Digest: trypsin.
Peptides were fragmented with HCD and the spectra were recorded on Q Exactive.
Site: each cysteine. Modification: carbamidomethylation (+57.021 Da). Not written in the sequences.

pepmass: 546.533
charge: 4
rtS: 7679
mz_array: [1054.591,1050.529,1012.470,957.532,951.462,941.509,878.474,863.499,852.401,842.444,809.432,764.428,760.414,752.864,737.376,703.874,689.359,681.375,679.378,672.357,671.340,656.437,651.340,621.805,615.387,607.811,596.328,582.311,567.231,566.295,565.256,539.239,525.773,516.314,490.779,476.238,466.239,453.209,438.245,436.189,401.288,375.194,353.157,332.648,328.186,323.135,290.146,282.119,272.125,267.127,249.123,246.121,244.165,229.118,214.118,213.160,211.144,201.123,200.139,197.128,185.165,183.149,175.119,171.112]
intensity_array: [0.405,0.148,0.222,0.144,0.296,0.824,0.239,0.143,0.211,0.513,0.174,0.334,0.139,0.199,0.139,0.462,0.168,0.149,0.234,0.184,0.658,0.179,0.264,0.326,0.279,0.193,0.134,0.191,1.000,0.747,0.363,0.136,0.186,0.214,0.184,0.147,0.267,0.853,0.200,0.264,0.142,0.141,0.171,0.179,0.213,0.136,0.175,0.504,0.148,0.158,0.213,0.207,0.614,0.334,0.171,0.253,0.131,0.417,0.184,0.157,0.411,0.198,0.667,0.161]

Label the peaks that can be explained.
[(175.119, "y1"), (290.146, "y2"), (453.209, "y3"), (566.295, "y4"), (679.378, "y5"), (842.444, "y6"), (941.509, "y7"), (1054.591, "y8"), (596.328, "y9^2"), (703.874, "y12^2"), (760.414, "y13^2"), (282.119, "b3"), (436.189, "b5"), (567.231, "b6"), (332.648, "b7^2"), (621.805, "b13^2"), (671.340, "b14^2"), (752.864, "b15^2"), (539.239, "a6"), (171.112, "int LG"), (183.149, "int PL-28"), (185.165, "int IV-28"), (211.144, "int PL"), (213.160, "int IV"), (353.157, "int GASH")]

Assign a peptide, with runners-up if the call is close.
SGHPGMPLGASHIVYLLYDR
Chance of being right: 99%

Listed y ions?
y1, y2, y3, y4, y5, y6, y7, y8, y9, y12 and y13.

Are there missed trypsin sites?
Missed cleavages: none.

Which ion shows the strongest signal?
Ion: b6. m/z: 567.231. Corresponds to the first 6 residues (SGHPGM), charge 1+.